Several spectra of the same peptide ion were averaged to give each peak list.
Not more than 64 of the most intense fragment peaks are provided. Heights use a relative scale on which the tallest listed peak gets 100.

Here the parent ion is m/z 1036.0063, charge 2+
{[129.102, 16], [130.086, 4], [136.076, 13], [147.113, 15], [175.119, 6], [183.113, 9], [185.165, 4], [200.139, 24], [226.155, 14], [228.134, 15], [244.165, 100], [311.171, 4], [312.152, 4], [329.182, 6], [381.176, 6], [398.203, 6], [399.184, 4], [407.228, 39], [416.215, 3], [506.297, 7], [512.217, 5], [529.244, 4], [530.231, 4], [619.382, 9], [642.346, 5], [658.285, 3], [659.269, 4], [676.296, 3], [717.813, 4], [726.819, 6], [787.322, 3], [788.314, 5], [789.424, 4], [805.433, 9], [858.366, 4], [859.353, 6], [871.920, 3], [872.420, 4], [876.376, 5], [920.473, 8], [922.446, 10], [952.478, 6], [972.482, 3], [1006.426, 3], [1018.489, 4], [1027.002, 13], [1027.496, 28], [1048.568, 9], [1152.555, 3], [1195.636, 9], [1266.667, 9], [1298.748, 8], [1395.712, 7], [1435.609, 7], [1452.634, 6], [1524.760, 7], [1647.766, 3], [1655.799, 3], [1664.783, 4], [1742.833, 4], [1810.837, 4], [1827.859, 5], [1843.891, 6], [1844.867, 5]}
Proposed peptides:
1. QVTSMEEAFKDADIVYPK - 99%
Mods: none
Elemental formula: C92H143N21O31S
Bond coverage: 14 of 17
Protein match: Putative carbamoyltransferase YgeW (ygeW, Q46803)
Protein positions: 253-270
Labelled peaks:
y2+ 244.17
y3+ 407.23
parent-NH3++ 1027.50
a2+ 200.14
y1-H2O+ 129.10
b2+ 228.13
y1+ 147.11
y2-H2O+ 226.16
imm. Y 136.08
parent-H2O++ 1027.00
y16++ 922.45
y5+ 619.38
y10+ 1195.64
y11+ 1266.67
y9+ 1048.57
y8+ 920.47
y13+ 1524.76
y12+ 1395.71
y4+ 506.30
b13-NH3+ 1435.61
b3+ 329.18
b13+ 1452.63
b13++ 726.82
b8-NH3+ 859.35
b4-H2O+ 398.20
y16+ 1843.89
b8+ 876.38
y16+ 13C 1844.87
b16+ 1827.86
b7-NH3+ 788.31
b4-NH3+ 399.18
b3-NH3+ 312.15
b3-H2O+ 311.17
b6-NH3+ 659.27
y15++ 13C 872.42
b15+ 1664.78
y15+ 1742.83
b5-H2O+ 529.24
y1-NH3+ 130.09
b8-H2O+ 858.37
b13-H2O++ 717.81
b5-NH3+ 530.23
y15++ 871.92
b4+ 416.22
y14+ 1655.80
b15-NH3+ 1647.77
b6+ 676.30
b9-NH3+ 1006.43
b6-H2O+ 658.29
b7-H2O+ 787.32

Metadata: This one is from Escherichia coli. Fragmented by HCD.